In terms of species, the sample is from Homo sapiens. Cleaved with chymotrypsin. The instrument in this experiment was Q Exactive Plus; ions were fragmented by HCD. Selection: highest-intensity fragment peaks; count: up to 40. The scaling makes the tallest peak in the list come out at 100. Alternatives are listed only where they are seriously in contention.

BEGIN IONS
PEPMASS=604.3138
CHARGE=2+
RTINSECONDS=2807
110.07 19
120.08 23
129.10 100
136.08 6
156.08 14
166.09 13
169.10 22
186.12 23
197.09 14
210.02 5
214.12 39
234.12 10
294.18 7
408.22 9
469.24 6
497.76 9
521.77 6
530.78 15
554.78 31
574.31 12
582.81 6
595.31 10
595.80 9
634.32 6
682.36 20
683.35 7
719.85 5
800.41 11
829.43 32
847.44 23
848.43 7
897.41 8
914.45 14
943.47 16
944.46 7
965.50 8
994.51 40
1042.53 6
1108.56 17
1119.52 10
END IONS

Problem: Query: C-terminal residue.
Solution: Phenylalanine (F).

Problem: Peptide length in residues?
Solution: It contains 11 residues.

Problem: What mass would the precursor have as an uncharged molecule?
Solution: Evaluating 2 × (m/z − 1.00728) gives 1206.613 Da.

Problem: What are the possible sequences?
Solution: VNFGRPEGGKF, 99%

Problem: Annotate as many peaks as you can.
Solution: y1 (166.09), y2 (294.18), y4 (408.22), y6 (634.32), y8 (847.44), y9 (994.51), y9^2 (497.76), y10 (1108.56), y10^2 (554.78), b2 (214.12), b5 (574.31), b7 (800.41), b9 (914.45), b10^2 (521.77), y8-18 (829.43), b2-17 (197.09), a2 (186.12), precursor-18^2 (595.31), precursor-17^2 (595.80), int. PEGGK (469.24), Imm-F (120.08)

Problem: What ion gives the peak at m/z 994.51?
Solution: m/z 994.51 is assigned as y9, that is, the last 9 residues (FGRPEGGKF), charge 1+.

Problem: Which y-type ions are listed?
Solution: y1, y2, y4, y6, y8, y9 and y10.